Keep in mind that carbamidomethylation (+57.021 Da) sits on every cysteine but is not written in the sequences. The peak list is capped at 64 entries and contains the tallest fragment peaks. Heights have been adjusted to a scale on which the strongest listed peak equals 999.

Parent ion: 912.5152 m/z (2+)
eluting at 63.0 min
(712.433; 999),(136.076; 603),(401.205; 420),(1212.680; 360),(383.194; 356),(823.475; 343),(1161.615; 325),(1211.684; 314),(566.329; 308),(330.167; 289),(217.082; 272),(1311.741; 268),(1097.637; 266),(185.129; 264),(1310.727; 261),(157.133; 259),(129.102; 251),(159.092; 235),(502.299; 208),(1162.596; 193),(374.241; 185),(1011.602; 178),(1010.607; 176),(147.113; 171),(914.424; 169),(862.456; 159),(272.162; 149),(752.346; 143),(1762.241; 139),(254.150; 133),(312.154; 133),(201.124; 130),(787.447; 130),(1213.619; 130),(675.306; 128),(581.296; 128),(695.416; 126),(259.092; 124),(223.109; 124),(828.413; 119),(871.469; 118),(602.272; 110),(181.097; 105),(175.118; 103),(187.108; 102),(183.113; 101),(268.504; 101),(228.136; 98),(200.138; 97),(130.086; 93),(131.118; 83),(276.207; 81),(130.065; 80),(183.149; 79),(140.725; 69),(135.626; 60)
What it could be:
  ALSEIVNSGIQPLQNLK: very high
Formula: C80H138N22O26; Monoisotopic mass: 1823.0153 Da; Precursor mass error: +0.3 ppm; Bond coverage: 12 of 16; From protein: Maleylacetoacetate isomerase (RRG08_001518, A0AAE1AB09)
Fragment assignments: y1 at 147.11 | y3 at 374.24 | y4 at 502.30 | y6 at 712.43 | y9 at 1010.61 | y10 at 1097.64 | y11 at 1211.68 | y12 at 1310.73 | b2 at 185.13 | b3 at 272.16 | b4 at 401.21 | b9 at 871.47 | y1-H2O at 129.10 | y1-NH3 at 130.09 | y6-NH3 at 695.42 | y7-NH3 at 823.48 | b3-H2O at 254.15 | b4-H2O at 383.19 | a2 at 157.13 | internal LS-H2O at 183.11 | internal NL-CO at 200.14 | internal LS at 201.12 | internal SE at 217.08 | internal NL at 228.14 | internal LSE-H2O at 312.15 | internal LSE at 330.17 | internal PLQNL at 566.33 | y9 isotope at 1011.60 | y11 isotope at 1212.68 | y12 isotope at 1311.74

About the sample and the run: The biological material was derived from Elysia crispata. Sample conditions: material: mucus; time: adult. Cleavage enzyme: trypsin. The instrument was Q Exactive, and the fragmentation method was HCD.